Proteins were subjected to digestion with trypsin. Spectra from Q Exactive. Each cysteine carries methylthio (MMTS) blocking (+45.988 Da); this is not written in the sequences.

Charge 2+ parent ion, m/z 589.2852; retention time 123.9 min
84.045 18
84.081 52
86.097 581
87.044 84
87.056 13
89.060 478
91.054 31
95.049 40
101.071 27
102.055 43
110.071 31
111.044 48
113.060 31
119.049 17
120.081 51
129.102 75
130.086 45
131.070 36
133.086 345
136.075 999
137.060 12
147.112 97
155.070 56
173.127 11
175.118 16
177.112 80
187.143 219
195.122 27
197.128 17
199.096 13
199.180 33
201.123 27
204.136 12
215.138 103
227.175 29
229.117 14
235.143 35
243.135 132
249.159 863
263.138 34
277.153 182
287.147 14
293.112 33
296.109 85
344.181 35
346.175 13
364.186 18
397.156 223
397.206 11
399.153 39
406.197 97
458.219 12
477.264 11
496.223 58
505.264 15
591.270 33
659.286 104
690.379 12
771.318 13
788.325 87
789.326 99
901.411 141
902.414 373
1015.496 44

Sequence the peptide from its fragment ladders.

Precursor at m/z 589.2852 and 2+, hence neutral mass 1176.556 Da.

y ladder as read from the C-terminus, with water plus a proton (19.018) as the base:
y1 147.112: +128.094 = K
y2 296.109: +148.997 = C(+45.99)
y3 397.156: +101.047 = T
y4 496.223: +99.067 = V
y5 659.286: +163.063 = Y
y6 788.325: +129.039 = E
y7 901.411: +113.086 = L/I
Between the last y ion and the whole peptide (MH+): 276.15 = a gap that could be L/I + Y

Combined: [276.15]LEYVTCK. These steps give only the mass of each gap. L stands for leucine or isoleucine, which have the same mass.

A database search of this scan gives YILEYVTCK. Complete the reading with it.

The gap of 276.15 is YI, calculated 276.147.
The whole peptide comes to 1176.556 Da, against 1176.556 measured.

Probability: 99%
Interpreted peaks:
| m/z | ion |
|---|---|
| 147.112 | y1 |
| 296.109 | y2 |
| 397.156 | y3 |
| 496.223 | y4 |
| 659.286 | y5 |
| 788.325 | y6 |
| 901.411 | y7 |
| 277.153 | b2 |
| 129.102 | y1-H2O |
| 130.086 | y1-NH3 |
| 249.159 | a2 |
| 173.127 | int(VT-CO) |
| 199.180 | int(IL-CO) |
| 201.123 | int(VT) |
| 215.138 | int(LE-CO) |
| 227.175 | int(IL) |
| 235.143 | int(YV-CO) |
| 243.135 | int(LE) |
| 263.138 | int(YV) |
| 293.112 | int(EY) |
| 346.175 | int(YVT-H2O) |
| 364.186 | int(YVT) |
| 406.197 | int(LEY) |
| 505.264 | int(LEYV) |
| 84.045 | immonium E-H2O |
| 84.081 | immonium K-NH3 |
| 86.097 | immonium L/I |
| 102.055 | immonium E |
| 136.075 | immonium Y |